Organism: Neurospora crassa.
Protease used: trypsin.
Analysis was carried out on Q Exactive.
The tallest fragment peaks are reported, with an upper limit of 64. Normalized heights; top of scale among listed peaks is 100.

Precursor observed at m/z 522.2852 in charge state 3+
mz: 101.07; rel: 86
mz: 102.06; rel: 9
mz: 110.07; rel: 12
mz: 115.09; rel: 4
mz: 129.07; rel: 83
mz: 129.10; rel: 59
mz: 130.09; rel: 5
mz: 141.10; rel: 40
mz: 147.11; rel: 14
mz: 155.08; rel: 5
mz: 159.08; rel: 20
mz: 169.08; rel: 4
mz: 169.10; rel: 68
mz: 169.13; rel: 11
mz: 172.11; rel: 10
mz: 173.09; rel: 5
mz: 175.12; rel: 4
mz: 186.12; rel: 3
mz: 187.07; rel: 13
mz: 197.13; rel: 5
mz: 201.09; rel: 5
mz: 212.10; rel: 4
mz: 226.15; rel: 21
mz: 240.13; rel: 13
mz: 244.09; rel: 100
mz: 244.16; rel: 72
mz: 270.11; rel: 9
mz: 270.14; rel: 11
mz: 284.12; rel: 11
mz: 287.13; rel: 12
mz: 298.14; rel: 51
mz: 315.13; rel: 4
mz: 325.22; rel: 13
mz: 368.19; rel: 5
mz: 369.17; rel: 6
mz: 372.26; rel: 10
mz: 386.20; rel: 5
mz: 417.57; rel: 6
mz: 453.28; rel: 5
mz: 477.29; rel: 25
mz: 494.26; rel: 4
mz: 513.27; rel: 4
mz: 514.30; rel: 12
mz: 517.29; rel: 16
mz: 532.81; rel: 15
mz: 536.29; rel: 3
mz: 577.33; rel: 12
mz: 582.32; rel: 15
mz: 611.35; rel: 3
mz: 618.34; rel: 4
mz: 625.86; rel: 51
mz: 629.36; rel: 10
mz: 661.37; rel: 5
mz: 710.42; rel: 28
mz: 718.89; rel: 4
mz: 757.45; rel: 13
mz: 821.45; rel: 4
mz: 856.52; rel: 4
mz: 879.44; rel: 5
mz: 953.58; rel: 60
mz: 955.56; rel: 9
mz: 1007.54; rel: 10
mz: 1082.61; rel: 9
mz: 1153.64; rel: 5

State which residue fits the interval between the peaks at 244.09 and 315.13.
The difference is 71.04, which corresponds to alanine (A), residue mass 71.04.

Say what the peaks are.
244.09 → b(3)
101.07 → a(2)
129.07 → b(2)
244.16 → y(2)
169.10 → internal AP
953.58 → y(8)
129.10 → y(1)-H2O
298.14 → internal PAE
625.86 → y(11) 2+
141.10 → internal AP-CO
710.42 → internal PVKQEK
477.29 → y(8) 2+
226.15 → y(2)-H2O
159.08 → internal AD-CO
532.81 → y(9)-H2O 2+
582.32 → internal PVKQE
147.11 → y(1)
187.07 → internal AD
757.45 → y(6)
325.22 → internal PVK
240.13 → internal APA
287.13 → a(4)
577.33 → y(10) 2+
514.30 → internal KQEK
169.13 → internal PV-CO
284.12 → internal DAP
629.36 → y(5)
372.26 → y(3)
1082.61 → y(9)
102.06 → Imm-E
369.17 → internal APAE
453.28 → internal PVKQ
1153.64 → y(10)
386.20 → internal KQE
197.13 → internal PV
661.37 → y(12) 2+
368.19 → internal KQE-H2O
201.09 → internal AE
173.09 → internal AE-CO
130.09 → y(1)-NH3
718.89 → y(13) 2+
494.26 → internal PAEPV
315.13 → b(4)
856.52 → y(7)
611.35 → y(5)-H2O

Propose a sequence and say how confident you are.
GADAPAEPVKQEKPK
P(correct): 99%

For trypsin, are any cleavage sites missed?
Yes: after K10 (1 in all).

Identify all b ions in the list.
b2, b3 and b4.